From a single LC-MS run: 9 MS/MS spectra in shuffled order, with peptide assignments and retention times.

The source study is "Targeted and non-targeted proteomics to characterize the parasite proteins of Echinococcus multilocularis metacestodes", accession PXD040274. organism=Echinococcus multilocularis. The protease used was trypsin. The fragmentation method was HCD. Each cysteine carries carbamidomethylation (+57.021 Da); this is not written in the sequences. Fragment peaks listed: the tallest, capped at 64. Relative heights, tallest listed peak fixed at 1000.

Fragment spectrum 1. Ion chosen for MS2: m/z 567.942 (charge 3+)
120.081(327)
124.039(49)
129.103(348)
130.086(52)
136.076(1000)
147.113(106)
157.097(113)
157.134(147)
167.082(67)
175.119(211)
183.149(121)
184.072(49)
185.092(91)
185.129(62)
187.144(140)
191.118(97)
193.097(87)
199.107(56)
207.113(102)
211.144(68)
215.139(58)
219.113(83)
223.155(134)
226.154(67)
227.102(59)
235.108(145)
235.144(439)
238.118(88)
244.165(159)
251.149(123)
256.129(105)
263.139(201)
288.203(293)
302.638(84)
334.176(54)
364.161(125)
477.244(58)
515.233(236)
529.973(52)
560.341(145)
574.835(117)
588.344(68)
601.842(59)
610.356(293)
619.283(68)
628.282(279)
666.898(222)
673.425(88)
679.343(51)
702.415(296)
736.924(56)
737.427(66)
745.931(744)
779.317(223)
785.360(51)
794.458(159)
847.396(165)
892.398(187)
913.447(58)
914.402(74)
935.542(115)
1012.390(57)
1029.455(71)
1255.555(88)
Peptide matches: {"VYALPEHICTCNPK": "very high"}
Fragment ions: {"136.076": "Imm-Y", "235.144": "a2", "129.103": "y1-H2O", "628.282": "y10^2", "515.233": "y8^2", "779.317": "y6", "263.139": "b2", "892.398": "y7", "244.165": "y2", "364.161": "PEH internal", "147.113": "y1", "1255.555": "y10", "1029.455": "y8", "619.283": "y5", "226.154": "y2-H2O", "477.244": "LPEH internal", "334.176": "b3", "130.086": "y1-NH3"}
Likely co-fragmented peptide: HIFGESNELIGEKVK (3+), giving b2 251.149, y5 560.341, y6 673.425, b7 785.360, b8 914.402
RT: 25.8 min

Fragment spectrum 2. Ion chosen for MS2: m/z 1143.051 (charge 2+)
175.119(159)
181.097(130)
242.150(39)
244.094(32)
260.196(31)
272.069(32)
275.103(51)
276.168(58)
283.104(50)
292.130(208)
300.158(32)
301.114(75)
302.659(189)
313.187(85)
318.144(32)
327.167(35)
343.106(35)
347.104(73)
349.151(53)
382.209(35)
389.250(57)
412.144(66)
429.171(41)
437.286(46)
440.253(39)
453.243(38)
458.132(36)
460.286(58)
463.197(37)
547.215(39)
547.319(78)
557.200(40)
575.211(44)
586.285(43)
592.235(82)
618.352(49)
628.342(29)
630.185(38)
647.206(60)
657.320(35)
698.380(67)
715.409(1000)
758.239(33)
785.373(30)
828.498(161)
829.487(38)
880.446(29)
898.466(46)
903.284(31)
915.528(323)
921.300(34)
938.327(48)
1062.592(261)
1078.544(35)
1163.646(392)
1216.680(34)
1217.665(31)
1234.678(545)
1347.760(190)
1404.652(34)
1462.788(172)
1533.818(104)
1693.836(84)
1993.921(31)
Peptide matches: {"YQGNECADIATFSLPASAITR": "very high"}
Fragment ions: {"715.409": "y7", "1234.678": "y12", "1163.646": "y11", "915.528": "y9", "1062.592": "y10", "292.130": "b2", "1347.760": "y13", "1462.788": "y14", "828.498": "y8", "175.119": "y1", "1533.818": "y15", "1693.836": "y16", "592.235": "b5", "547.319": "y5", "301.114": "GNE internal", "347.104": "CAD internal", "698.380": "y7-NH3", "460.286": "y4", "276.168": "y2", "389.250": "y3", "349.151": "b3", "275.103": "b2-NH3", "283.104": "GNE-H2O internal", "618.352": "y6", "938.327": "b8", "575.211": "b5-NH3", "429.171": "QGNE internal", "440.253": "PASAI internal", "463.197": "b4", "327.167": "PASA internal", "921.300": "b8-NH3", "1216.680": "y12-H2O", "244.094": "NE internal", "300.158": "ADI internal", "1217.665": "y12-NH3"}
RT: 38.7 min

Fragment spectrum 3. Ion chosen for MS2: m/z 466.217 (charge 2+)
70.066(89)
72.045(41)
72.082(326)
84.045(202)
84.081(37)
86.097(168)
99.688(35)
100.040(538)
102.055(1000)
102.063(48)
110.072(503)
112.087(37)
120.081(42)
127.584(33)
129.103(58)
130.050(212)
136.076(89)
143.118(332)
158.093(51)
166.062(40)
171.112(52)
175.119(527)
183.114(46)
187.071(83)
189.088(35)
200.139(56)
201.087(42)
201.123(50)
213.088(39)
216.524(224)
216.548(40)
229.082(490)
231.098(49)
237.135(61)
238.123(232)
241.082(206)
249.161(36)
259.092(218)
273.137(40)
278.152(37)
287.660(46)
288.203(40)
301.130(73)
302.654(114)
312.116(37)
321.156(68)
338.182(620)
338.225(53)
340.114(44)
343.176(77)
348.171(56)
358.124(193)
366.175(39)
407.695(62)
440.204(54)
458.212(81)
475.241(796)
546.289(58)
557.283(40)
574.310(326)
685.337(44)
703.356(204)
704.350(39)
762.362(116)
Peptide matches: {"[+42.0106]-GEEVHYR": "very high"}
Fragment ions: {"102.055": "Imm-E", "475.241": "y3", "338.182": "y2", "100.040": "b1", "175.119": "y1", "110.072": "Imm-H", "229.082": "b2", "72.082": "Imm-V", "574.310": "y4", "259.092": "EE internal", "241.082": "EE-H2O internal", "703.356": "y5", "84.045": "Imm-E-H2O", "358.124": "b3", "136.076": "Imm-Y", "458.212": "y3-NH3", "343.176": "y5-H2O^2", "301.130": "HY internal", "321.156": "y2-NH3", "407.695": "y6-H2O^2", "237.135": "VH internal", "158.093": "y1-NH3", "231.098": "EE-CO internal", "287.660": "y4^2", "685.337": "y5-H2O", "340.114": "b3-H2O", "201.087": "a2", "72.045": "a1", "273.137": "HY-CO internal", "557.283": "y4-NH3", "366.175": "EVH internal", "112.087": "Imm-R-NH3"}
RT: 17.0 min

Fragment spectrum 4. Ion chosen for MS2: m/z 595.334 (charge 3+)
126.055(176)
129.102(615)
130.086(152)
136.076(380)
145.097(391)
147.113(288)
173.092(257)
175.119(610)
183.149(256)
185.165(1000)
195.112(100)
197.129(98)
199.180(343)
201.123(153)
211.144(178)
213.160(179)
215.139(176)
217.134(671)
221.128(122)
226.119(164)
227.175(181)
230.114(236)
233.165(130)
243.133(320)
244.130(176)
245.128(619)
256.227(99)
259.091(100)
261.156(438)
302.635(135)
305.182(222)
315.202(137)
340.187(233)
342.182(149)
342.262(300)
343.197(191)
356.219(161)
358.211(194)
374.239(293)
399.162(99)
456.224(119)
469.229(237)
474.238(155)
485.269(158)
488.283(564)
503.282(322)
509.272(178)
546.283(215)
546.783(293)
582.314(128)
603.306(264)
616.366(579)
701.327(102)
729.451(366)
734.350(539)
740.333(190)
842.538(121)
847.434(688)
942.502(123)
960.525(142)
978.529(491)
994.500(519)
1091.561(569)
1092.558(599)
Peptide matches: {"TAGLMPLEELILELNK": "very high"}
Fragment ions: {"129.102": "y1-H2O", "616.366": "y5", "261.156": "y2", "145.097": "a2", "729.451": "y6", "503.282": "y4", "374.239": "y3", "147.113": "y1", "173.092": "b2", "469.229": "PLEE internal", "230.114": "b3", "340.187": "PLE internal", "343.197": "b4", "244.130": "y2-NH3", "356.219": "ELI internal", "485.269": "y4-H2O", "474.238": "b5", "130.086": "y1-NH3", "342.182": "LMP internal", "315.202": "a4", "582.314": "PLEEL internal", "842.538": "y7", "456.224": "b5-H2O"}
RT: 51.8 min

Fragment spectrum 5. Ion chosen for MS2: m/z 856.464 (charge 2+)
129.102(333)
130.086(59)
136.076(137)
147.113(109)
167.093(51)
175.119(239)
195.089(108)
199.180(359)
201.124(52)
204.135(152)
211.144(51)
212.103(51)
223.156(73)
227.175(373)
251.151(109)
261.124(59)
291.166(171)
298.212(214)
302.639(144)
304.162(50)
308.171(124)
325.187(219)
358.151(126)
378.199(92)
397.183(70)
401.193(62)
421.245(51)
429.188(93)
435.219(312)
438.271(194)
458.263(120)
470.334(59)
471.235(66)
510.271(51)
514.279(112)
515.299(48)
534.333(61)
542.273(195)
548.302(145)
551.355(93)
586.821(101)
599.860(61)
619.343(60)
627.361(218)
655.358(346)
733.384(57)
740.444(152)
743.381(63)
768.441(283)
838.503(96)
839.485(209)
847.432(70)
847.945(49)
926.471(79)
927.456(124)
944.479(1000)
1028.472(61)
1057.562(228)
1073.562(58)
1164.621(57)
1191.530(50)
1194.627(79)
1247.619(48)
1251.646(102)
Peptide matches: {"LIAYGHLPNNALGSSGK": "very high"}
Fragment ions: {"944.479": "y10", "227.175": "b2", "199.180": "a2", "655.358": "b6", "129.102": "y1-H2O", "435.219": "y5", "768.441": "b7", "1057.562": "y11", "325.187": "LPN internal", "627.361": "a6", "298.212": "b3", "291.166": "y3", "204.135": "y2", "740.444": "a7", "548.302": "y6", "136.076": "Imm-Y", "358.151": "YGH internal", "308.171": "GHL internal", "927.456": "y10-NH3", "147.113": "y1", "251.151": "HL internal", "195.089": "GH internal", "1251.646": "y13", "429.188": "AYGH internal", "378.199": "y4", "926.471": "y10-H2O", "1194.627": "y12", "223.156": "HL-CO internal", "847.432": "y9", "397.183": "PNNA internal", "471.235": "YGHL internal", "743.381": "y15^2", "619.343": "y7", "130.086": "y1-NH3", "1164.621": "b11", "733.384": "y8", "510.271": "PNNAL internal", "167.093": "GH-CO internal", "212.103": "PN internal", "211.144": "LP internal", "847.945": "p-NH3^2"}
RT: 27.9 min

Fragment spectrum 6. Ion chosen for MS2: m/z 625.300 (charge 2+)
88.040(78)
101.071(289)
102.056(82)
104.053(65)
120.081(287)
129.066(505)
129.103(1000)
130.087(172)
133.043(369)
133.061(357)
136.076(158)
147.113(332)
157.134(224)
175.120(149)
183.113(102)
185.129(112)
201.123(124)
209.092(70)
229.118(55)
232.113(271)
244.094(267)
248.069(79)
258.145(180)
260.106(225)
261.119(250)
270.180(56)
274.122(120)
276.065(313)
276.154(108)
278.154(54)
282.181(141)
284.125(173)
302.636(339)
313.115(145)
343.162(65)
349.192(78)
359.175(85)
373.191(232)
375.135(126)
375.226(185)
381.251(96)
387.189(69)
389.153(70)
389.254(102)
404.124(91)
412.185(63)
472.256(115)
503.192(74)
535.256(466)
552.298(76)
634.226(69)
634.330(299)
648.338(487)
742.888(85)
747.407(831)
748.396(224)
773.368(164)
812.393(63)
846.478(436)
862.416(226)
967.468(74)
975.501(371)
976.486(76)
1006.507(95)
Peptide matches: {"GADCVVLCVEK": "very high"}
Fragment ions: {"129.103": "y1-H2O", "747.407": "y6", "129.066": "b2", "648.338": "y5", "535.256": "y4", "846.478": "y7", "133.043": "Imm-C(cam)", "147.113": "y1", "101.071": "a2", "244.094": "b3", "373.191": "VLC internal", "375.226": "y3", "258.145": "y2-H2O", "130.087": "y1-NH3", "375.135": "DCV internal", "472.256": "CVVL internal", "276.154": "y2", "1006.507": "y8", "404.124": "b4", "359.175": "CVV internal", "102.056": "Imm-E", "88.040": "Imm-D", "503.192": "b5"}
Likely co-fragmented peptide: FKLNNPTGGFR (2+), giving y1 175.120, b3 389.254, y6 634.330, y8 862.416, y9 975.501
RT: 26.1 min

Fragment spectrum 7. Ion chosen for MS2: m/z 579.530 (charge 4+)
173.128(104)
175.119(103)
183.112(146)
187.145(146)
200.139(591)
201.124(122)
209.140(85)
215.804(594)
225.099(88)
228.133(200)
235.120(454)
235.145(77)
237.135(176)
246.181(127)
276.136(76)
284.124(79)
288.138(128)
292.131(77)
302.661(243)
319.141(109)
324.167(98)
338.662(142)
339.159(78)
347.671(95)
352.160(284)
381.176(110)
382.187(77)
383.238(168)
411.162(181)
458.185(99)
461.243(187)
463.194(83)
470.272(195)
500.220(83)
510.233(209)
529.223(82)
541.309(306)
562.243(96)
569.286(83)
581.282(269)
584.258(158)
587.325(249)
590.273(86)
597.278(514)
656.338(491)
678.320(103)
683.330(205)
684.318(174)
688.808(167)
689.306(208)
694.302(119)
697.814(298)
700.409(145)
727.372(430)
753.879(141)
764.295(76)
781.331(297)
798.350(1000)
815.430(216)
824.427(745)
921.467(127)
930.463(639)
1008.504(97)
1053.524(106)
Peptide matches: {"NGFQHVDPHFQSPPADASHVK": "very high"}
Fragment ions: {"798.350": "b7", "824.427": "y8", "597.278": "PHFQS internal", "656.338": "y6", "235.120": "PH internal", "727.372": "y7", "541.309": "y5", "697.814": "b12^2", "781.331": "b7-NH3", "352.160": "HVD internal", "689.306": "b12-NH3^2", "683.330": "b6", "470.272": "y4", "461.243": "y9^2", "411.162": "DASH internal", "237.135": "HV internal", "383.238": "y3", "688.808": "b12-H2O^2", "584.258": "b5", "921.467": "y9", "246.181": "y2", "381.176": "PPAD internal", "319.141": "b3", "324.167": "SHV internal", "1008.504": "y10", "225.099": "SH internal", "590.273": "b10^2", "209.140": "HV-CO internal", "284.124": "PAD internal", "382.187": "PHF internal", "276.136": "FQ internal"}
RT: 23.3 min

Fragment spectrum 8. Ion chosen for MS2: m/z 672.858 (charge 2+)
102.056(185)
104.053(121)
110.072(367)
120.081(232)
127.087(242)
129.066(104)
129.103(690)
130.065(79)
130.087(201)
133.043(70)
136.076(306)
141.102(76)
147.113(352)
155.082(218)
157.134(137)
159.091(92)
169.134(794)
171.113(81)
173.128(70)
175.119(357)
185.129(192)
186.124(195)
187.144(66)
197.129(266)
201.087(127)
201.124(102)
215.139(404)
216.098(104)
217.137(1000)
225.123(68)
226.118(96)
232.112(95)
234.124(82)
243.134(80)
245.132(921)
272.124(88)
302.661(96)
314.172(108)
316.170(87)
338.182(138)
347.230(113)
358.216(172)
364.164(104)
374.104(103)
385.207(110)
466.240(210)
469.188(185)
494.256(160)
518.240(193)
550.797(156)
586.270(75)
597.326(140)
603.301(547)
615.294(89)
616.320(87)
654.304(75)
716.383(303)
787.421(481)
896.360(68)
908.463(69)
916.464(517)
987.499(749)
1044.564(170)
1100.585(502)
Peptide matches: {"LMLAEAIHQYR": "very high"}
Fragment ions: {"217.137": "a2", "245.132": "b2", "987.499": "y8", "603.301": "y4", "916.464": "y7", "1100.585": "y9", "787.421": "y6", "110.072": "Imm-H", "175.119": "y1", "136.076": "Imm-Y", "716.383": "y5", "466.240": "y3", "185.129": "LA internal", "102.056": "Imm-E", "358.216": "b3", "494.256": "y8^2", "550.797": "y9^2", "338.182": "y2", "157.134": "LA-CO internal", "201.087": "AE internal", "104.053": "Imm-M", "385.207": "LAEA internal", "314.172": "LAE internal", "272.124": "AEA internal", "316.170": "MLA internal", "616.320": "y10^2", "586.270": "y4-NH3"}
RT: 29.9 min

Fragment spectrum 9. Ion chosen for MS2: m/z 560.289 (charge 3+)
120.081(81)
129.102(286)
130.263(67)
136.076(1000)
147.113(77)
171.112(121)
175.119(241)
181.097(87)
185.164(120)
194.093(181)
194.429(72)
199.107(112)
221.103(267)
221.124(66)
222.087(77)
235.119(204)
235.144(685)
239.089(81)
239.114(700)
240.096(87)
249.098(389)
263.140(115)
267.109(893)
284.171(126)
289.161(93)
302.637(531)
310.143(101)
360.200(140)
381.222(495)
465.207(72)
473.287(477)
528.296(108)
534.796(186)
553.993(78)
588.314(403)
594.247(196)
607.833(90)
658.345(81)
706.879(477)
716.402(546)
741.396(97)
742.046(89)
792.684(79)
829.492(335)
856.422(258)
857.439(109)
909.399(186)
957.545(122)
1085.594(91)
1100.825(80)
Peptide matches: {"HEPTEQQLKDIANR": "very high"}
Fragment ions: {"267.109": "b2", "239.114": "a2", "716.402": "y6", "473.287": "y4", "706.879": "y12^2", "588.314": "y5", "249.098": "b2-H2O", "829.492": "y7", "175.119": "y1", "594.247": "b5", "534.796": "y9-NH3^2", "360.200": "y3", "957.545": "y8", "171.112": "PT-CO internal", "199.107": "PT internal", "289.161": "y2", "1085.594": "y9", "607.833": "y10^2", "181.097": "PT-H2O internal", "658.345": "y11^2", "465.207": "b4"}
RT: 21.2 min